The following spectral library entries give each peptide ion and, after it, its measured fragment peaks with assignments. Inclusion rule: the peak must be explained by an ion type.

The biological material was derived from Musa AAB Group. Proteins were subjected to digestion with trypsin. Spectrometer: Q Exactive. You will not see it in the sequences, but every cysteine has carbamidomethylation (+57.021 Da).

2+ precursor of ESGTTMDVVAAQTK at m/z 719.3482
[
#1 831.4578, 100% <y8>
#2 518.2935, 74% <y5>
#3 1063.5461, 53% <y10>
#4 962.4962, 46% <y9>
#5 447.2562, 43% <y4>
#6 357.1388, 31% <b4-H2O>
#7 248.1608, 27% <y2>
#8 147.1124, 27% <y1>
#9 458.1870, 25% <b5-H2O>
#10 101.0712, 24% <immonium Q>
#11 376.2181, 24% <y3>
#12 199.0711, 24% <b2-H2O>
#13 217.0816, 22% <b2>
#14 102.0550, 22% <a1>
]
Confidence: confident

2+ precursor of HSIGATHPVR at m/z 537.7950
[
#1 110.0714, 100% <immonium H>
#2 225.0976, 50% <b2>
#3 528.7836, 27% <precursor-H2O++>
#4 850.4863, 25% <y8>
#5 937.5198, 20% <y9>
#6 737.4037, 18% <y7>
#7 175.1185, 10% <y1>
#8 371.2401, 7% <y3>
#9 338.1820, 6% <b3>
#10 197.1024, 6% <a2>
#11 609.3461, 5% <y5>
#12 207.0873, 4% <b2-H2O>
#13 508.2928, 4% <y4>
#14 320.1713, 3% <b3-H2O>
#15 469.2630, 2% <y9++>
#16 680.3823, 1% <y6>
#17 720.3810, 1% <y7-NH3>
]
Confidence: confident